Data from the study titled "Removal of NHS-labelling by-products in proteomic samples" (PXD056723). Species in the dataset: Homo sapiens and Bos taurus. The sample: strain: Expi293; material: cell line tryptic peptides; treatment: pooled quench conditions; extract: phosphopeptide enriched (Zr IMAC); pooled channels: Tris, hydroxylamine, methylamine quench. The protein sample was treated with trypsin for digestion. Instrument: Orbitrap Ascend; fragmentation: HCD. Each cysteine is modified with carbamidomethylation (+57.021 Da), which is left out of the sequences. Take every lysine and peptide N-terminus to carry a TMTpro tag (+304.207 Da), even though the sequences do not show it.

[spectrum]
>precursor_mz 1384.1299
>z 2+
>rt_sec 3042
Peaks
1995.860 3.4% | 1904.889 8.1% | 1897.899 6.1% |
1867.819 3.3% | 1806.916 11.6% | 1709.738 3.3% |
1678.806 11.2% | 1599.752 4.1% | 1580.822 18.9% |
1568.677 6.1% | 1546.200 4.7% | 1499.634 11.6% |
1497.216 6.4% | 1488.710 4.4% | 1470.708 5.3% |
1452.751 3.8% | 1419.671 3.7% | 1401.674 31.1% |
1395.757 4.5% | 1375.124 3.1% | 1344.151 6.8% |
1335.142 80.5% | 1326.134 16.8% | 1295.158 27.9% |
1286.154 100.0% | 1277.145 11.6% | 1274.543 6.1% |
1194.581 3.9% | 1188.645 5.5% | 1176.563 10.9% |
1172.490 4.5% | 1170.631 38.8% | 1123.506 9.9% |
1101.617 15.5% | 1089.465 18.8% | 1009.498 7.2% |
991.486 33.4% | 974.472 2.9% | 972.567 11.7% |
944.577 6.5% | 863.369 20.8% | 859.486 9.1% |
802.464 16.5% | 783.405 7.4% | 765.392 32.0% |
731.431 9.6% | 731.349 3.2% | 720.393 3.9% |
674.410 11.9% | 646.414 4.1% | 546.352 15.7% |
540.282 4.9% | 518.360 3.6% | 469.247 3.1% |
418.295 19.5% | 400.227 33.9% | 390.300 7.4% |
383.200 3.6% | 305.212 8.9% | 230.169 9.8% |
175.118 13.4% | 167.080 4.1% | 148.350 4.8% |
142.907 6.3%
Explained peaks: 175.118 = y1; 400.227 = y3; 863.369 = y8; 1089.465 = y10; 1274.543 = y12; 418.295 = b1; 546.352 = b2; 674.410 = b3; 731.431 = b4; 802.464 = b5; 859.486 = b6; 972.567 = b7; 1101.617 = b8; 1678.806 = b13; 1904.889 = b15; 383.200 = y3-17; 469.247 = y4-98; 540.282 = y5-98; 765.392 = y8-98; 991.486 = y10-98; 1176.563 = y12-98; 1401.674 = y14-98; 1568.677 = y15-98; 1867.819 = y18-98; 1995.860 = y20-98; 1170.631 = b9-98; 1452.751 = b12-98; 1580.822 = b13-98; 1806.916 = b15-98; 390.300 = a1; 518.360 = a2; 646.414 = a3; 944.577 = a7; 1335.142 = precursor-98^2; 1375.124 = precursor-18^2; 305.212 = whole tag
Leading candidate: LQQGAGLES[+79.9663]PQGQPEPGAAS[+79.9663]PQR
P(correct): 99%
Mods: phosphorylation on S9 and phosphorylation on S20 | Calculated mass: 2766.2700 Da | Bonds covered: 13 of 22 | Organism: Homo sapiens